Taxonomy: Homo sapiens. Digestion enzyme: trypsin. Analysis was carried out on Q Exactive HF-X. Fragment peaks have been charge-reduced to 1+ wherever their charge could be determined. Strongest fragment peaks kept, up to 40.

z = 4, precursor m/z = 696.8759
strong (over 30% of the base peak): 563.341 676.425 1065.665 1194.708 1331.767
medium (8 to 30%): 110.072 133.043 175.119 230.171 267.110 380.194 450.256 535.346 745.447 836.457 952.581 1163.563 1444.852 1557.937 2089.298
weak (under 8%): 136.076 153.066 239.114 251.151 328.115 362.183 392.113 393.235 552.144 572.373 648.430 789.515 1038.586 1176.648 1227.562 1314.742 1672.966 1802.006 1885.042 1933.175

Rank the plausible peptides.
[TMT6plex]-YGIIC[Carbamidomethyl]M[Oxidation]EDLIHEIYTVGK[TMT6plex]R
Certainty: almost certain

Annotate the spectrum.
110.072 immonium H
133.043 immonium C(cam)
136.076 immonium Y
175.119 y1
230.171 whole tag
239.114 HE-CO internal
251.151 IH internal
267.110 HE internal
362.183 IHE-H2O internal
380.194 IHE internal
392.113 M[Oxidation]ED internal
393.235 b1
450.256 b2
535.346 a3
552.144 C[Carbamidomethyl]M[Oxidation]ED internal
563.341 b3
572.373 y3-NH3
648.430 a4
676.425 b4
789.515 y5
836.457 b5
952.581 y6
1065.665 y7
1163.563 b8-CH4SO
1194.708 y8
1227.562 b8
1314.742 y9-NH3
1331.767 y9
1444.852 y10
1557.937 y11
1672.966 y12
1802.006 y13
1885.042 y14-CH4SO

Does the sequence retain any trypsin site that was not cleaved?
No cut occurred after K18, so the count is 1.

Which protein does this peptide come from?
Large ribosomal subunit protein uL30 (RPL7, P18124), residues 182 to 200.

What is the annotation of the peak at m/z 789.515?
The m/z 789.515 peak is y5, meaning the last 5 residues (TVGKR), charge 1+.

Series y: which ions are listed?
y1, y5, y6, y7, y8, y9, y10, y11, y12 and y13.